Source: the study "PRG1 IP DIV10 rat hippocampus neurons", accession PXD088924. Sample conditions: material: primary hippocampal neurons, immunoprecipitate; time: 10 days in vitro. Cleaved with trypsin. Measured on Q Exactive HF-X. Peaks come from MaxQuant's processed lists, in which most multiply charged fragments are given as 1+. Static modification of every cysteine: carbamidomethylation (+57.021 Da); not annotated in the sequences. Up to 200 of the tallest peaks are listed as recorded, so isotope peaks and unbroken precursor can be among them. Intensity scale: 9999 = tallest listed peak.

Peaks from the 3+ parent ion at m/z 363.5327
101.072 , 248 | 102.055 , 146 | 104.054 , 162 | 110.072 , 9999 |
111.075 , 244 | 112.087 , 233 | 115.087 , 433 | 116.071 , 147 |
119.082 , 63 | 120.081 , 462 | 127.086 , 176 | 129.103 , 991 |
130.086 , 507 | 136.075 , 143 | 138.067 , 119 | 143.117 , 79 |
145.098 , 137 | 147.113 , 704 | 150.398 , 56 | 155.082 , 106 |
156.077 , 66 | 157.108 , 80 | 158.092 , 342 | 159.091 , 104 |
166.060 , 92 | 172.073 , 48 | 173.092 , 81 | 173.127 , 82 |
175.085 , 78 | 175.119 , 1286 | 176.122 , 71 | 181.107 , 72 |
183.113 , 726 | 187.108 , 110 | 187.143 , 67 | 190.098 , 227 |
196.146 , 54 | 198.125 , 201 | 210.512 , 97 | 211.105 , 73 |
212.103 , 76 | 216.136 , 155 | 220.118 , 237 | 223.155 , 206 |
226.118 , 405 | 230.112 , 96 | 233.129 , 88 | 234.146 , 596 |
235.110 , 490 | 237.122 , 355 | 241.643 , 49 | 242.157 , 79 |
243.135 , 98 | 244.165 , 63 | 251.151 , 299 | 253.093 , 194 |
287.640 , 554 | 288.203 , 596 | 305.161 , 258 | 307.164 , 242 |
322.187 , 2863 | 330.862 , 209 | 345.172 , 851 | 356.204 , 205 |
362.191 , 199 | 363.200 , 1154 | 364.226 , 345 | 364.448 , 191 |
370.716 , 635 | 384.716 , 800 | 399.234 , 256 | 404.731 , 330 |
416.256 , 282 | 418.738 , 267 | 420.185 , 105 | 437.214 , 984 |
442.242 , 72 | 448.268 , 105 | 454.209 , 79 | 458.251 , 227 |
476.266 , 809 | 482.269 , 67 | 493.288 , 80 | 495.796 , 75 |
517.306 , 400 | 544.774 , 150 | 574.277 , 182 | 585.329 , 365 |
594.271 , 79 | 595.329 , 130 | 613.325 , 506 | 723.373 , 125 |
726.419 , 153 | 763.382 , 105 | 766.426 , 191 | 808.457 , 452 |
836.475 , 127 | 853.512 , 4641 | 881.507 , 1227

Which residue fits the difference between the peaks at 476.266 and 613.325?
The match is histidine (H): gap 137.059, residue mass 137.059.

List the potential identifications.
HPQLHIESK, probability 0.99

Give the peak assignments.
Imm-Q at 101.072 | Imm-E at 102.055 | Imm-H at 110.072 | Imm-H isotope at 111.075 | y1-H2O at 129.103 | y1-NH3 at 130.086 | y1 at 147.113 | y3-H2O^2+ at 173.092 | y2-H2O at 216.136 | y2 at 234.146 | b5^2+ at 307.164 | b3-H2O at 345.172 | y7-H2O^2+ at 418.738 | a4 at 448.268 | b4-H2O at 458.251 | b4 at 476.266 | a5 at 585.329 | y5-H2O at 595.329 | b5 at 613.325 | y6 at 726.419 | y7-H2O at 836.475